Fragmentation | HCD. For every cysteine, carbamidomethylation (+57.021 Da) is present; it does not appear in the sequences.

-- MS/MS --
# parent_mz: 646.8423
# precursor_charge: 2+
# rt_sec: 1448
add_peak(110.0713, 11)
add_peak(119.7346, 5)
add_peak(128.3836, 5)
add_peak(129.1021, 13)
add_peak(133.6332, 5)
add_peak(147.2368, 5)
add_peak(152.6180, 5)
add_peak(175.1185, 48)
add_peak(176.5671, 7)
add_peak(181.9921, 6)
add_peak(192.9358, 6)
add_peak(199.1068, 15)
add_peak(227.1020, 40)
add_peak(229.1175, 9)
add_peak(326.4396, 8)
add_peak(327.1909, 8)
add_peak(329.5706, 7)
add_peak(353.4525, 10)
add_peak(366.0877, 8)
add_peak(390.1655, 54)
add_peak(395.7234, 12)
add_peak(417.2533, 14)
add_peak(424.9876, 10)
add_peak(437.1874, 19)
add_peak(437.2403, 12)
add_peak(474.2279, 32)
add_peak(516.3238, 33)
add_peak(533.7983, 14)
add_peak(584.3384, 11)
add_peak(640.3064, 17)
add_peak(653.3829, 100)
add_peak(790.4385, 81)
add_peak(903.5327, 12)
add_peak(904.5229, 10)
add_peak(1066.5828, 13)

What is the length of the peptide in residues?
10 residues in total.

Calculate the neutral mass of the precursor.
1291.670 Da = 2 × (m/z − 1.00728).

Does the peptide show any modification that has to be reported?
No, there is none to report.

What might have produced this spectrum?
PEYLHHVNKR - very high, 99%

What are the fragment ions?
110.0713  Imm-H
175.1185  y1+
199.1068  a2+
227.1020  b2+
327.1909  y5++
390.1655  b3+
395.7234  y6++
417.2533  y3+
516.3238  y4+
533.7983  y8++
640.3064  b5+
653.3829  y5+
790.4385  y6+
903.5327  y7+
1066.5828  y8+

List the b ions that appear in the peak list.
b2, b3 and b5.

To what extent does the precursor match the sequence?
By calculation the m/z is 646.8466, which means an error of -6.6 ppm.

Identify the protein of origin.
Cullin-4B (CUL4B, Q13620), residues 411 to 420.